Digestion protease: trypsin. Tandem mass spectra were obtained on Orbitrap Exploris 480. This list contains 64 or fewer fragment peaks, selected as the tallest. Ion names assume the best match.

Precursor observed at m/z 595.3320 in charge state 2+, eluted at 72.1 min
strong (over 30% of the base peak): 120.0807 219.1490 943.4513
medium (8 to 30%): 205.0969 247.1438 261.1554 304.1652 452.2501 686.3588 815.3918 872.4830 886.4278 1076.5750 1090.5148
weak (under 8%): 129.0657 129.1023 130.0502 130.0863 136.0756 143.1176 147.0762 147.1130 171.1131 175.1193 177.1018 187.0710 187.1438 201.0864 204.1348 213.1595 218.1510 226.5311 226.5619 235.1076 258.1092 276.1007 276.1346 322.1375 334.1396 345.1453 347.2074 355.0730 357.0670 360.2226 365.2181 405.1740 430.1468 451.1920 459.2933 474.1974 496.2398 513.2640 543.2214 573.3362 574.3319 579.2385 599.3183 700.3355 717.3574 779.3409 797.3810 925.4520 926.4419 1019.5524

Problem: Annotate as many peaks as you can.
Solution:
ion	m/z
imm. F	120.0807
y1-H2O	129.1023
y1-NH3	130.0863
a2	143.1176
y1	147.1130
b2	171.1131
y2	204.1348
y3	261.1554
internal FGE	334.1396
y4	360.2226
y5	459.2933
y6	573.3362
b6-H2O	599.3183
y9	872.4830
y10	1019.5524
y11	1076.5750

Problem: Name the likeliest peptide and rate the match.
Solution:
* IGFGELNVVGGK, probability 99%
Looks chimeric with: VFGAESFSFAK [z=2] - y2 218.1510, b2 247.1438, b3 304.1652, y3 365.2181, y4 452.2501, y7 815.3918, y8 886.4278, y9 943.4513, y10 1090.5148